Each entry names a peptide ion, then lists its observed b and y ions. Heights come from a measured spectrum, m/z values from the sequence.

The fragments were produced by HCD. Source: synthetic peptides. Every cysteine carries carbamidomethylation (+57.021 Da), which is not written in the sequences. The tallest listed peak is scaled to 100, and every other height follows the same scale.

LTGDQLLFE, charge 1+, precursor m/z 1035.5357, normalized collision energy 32
215.139 [18%] (b2)
272.160 [5%] (b3)
295.129 [22%] (y2)
387.187 [37%] (b4)
515.246 [94%] (b5)
628.330 [100%] (b6)
741.414 [21%] (b7)
888.483 [6%] (b8)

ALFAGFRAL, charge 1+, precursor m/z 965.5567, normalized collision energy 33
185.128 [21%] (b2)
332.197 [59%] (b3)
359.240 [14%] (y3)
403.234 [19%] (b4)
460.255 [26%] (b5)
607.324 [14%] (b6)
634.367 [16%] (y6)
763.425 [100%] (b7)
781.436 [19%] (y7)
834.462 [22%] (b8)

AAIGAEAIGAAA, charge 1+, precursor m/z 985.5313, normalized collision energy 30
256.166 [5%] (b3)
289.151 [4%] (y4)
313.187 [32%] (b4)
384.224 [29%] (b5)
402.235 [6%] (y5)
513.267 [59%] (b6)
584.304 [100%] (b7)
697.388 [12%] (b8)
754.409 [14%] (b9)
825.446 [11%] (b10)

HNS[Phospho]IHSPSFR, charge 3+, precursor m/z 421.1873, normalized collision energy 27
175.119 [9%] (y1)
252.109 [10%] (b2)
253.640 [19%] (y4 2+)
297.156 [7%] (y5 2+)
322.187 [2%] (y2)
335.129 [39%] (b5 2+)
365.685 [12%] (y6 2+)
378.645 [16%] (b6 2+)
409.219 [13%] (y3)
419.107 [3%] (b3)
422.227 [4%] (y7 2+)
470.687 [2%] (b8 2+)
506.272 [100%] (y4)
562.748 [2%] (y9 2+)
593.304 [60%] (y5)
669.250 [2%] (b5)
730.363 [7%] (y6)

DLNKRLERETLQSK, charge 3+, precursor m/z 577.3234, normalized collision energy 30
147.113 [40%] (y1)
234.145 [40%] (y2)
684.883 [40%] (b11 2+)
748.913 [100%] (b12 2+)
792.429 [40%] (b13 2+)

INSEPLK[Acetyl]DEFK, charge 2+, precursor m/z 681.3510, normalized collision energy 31
147.113 [7%] (y1)
228.134 [28%] (b2)
294.181 [6%] (y2)
315.166 [12%] (b3)
423.224 [4%] (y3)
444.209 [2%] (b4)
459.750 [22%] (y7 2+)
538.251 [12%] (y4)
708.356 [13%] (y5)
821.440 [6%] (y6)
918.493 [100%] (y7)
1047.536 [6%] (y8)
1134.568 [31%] (y9)
1248.611 [9%] (y10)

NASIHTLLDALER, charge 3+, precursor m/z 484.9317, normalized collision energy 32
175.119 [24%] (y1)
186.087 [17%] (b2)
209.126 [3%] (y3 2+)
244.645 [4%] (y4 2+)
273.119 [2%] (b3)
302.158 [3%] (y5 2+)
304.162 [26%] (y2)
312.659 [3%] (b6 2+)
358.701 [1%] (y6 2+)
417.246 [40%] (y3)
488.283 [65%] (y4)
523.262 [2%] (b5)
534.296 [35%] (y9 2+)
590.838 [3%] (y10 2+)
603.310 [100%] (y5)
624.310 [5%] (b6)
634.354 [9%] (y11 2+)
669.872 [8%] (y12 2+)
716.394 [42%] (y6)
737.394 [4%] (b7)
829.478 [21%] (y7)
930.525 [38%] (y8)
965.505 [1%] (b9)
1067.584 [6%] (y9)

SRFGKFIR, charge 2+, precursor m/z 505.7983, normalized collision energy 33
175.119 [100%] (y1)
244.140 [15%] (b2)
288.203 [11%] (y2)
384.232 [6%] (y6 2+)
418.742 [8%] (b7 2+)
435.271 [7%] (y3)
462.282 [10%] (y7 2+)
576.325 [7%] (b5)
620.388 [17%] (y5)
723.394 [10%] (b6)
767.456 [52%] (y6)
836.478 [21%] (b7)

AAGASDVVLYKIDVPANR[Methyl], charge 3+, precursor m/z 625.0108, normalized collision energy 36
136.074 [10%] (imm Y)
143.081 [70%] (b2)
189.135 [15%] (y1)
200.103 [65%] (b3)
236.137 [8%] (y4 2+)
271.140 [7%] (b4)
303.178 [1%] (y2)
374.215 [6%] (y3)
463.775 [16%] (y8 2+)
471.267 [92%] (y4)
545.306 [12%] (y9 2+)
570.336 [100%] (y5)
601.848 [11%] (y10 2+)
651.382 [20%] (y11 2+)
685.363 [82%] (y6)
700.917 [8%] (y12 2+)
758.430 [6%] (y13 2+)
798.447 [94%] (y7)
801.946 [18%] (y14 2+)
837.465 [4%] (y15 2+)
865.975 [24%] (y16 2+)
901.494 [3%] (y17 2+)
926.542 [71%] (y8)
1089.605 [70%] (y9)
1202.689 [46%] (y10)
1301.758 [17%] (y11)
1400.826 [1%] (y12)

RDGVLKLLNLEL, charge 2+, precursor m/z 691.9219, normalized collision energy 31
132.102 [3%] (y1)
261.145 [15%] (y2)
272.135 [16%] (b2)
329.157 [3%] (b3)
335.206 [2%] (b6 2+)
374.229 [12%] (y3)
391.748 [20%] (b7 2+)
428.225 [30%] (b4)
448.290 [35%] (b8 2+)
488.271 [12%] (y4)
505.311 [39%] (b9 2+)
541.309 [90%] (b5)
561.853 [74%] (b10 2+)
601.356 [5%] (y5)
626.375 [100%] (b11 2+)
669.404 [67%] (b6)
714.440 [4%] (y6)
782.488 [48%] (b7)
842.535 [7%] (y7)
895.572 [56%] (b8)
955.619 [3%] (y8)
1009.615 [23%] (b9)
1111.708 [3%] (y10)
1122.699 [8%] (b10)